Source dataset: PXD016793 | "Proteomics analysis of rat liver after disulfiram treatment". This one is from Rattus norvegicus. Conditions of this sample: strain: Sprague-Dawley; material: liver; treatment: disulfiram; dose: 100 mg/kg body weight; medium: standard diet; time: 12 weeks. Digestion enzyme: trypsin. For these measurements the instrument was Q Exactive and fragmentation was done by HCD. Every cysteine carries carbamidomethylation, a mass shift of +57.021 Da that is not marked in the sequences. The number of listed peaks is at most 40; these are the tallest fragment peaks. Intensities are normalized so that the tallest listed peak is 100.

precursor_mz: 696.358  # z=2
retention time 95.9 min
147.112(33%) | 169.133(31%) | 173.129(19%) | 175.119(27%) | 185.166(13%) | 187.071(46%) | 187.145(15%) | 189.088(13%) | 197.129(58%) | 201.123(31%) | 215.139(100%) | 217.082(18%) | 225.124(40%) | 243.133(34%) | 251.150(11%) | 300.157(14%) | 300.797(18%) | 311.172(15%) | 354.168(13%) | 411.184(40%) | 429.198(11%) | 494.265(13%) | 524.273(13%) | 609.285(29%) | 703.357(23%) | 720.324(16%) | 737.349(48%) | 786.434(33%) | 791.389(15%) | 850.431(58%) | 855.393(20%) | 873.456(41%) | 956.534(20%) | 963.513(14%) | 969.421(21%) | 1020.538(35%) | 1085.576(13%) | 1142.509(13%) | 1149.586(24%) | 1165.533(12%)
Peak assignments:
147.112 → y1 +K
494.265 → y4 +M(+15.99)SI
609.285 → y5 +D
737.349 → y6 +Q
850.431 → y7 +L
963.513 → y8 +L
1020.538 → y9 +G
1149.586 → y10 +E
243.133 → b2 +EL
429.198 → b4 +EG
720.324 → y6-NH3
786.434 → y7-CH4SO
956.534 → y9-CH4SO
1085.576 → y10-CH4SO
225.124 → b2-H2O
354.168 → b3-H2O
411.184 → b4-H2O
524.273 → b5-H2O
215.139 → a2
173.129 → int SI-CO
187.071 → int EG
201.123 → int SI
300.157 → int LEG
Peptide: ELEGLLQDM(+15.99)SIK
Confidence: confident, 99%
PTMs: oxidation on M9 | Chemical formula: C59H102N14O22S | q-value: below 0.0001 | Measured neutral mass: 1390.701 Da | Order not fixed by the main ion series: E1-L2, M9-I11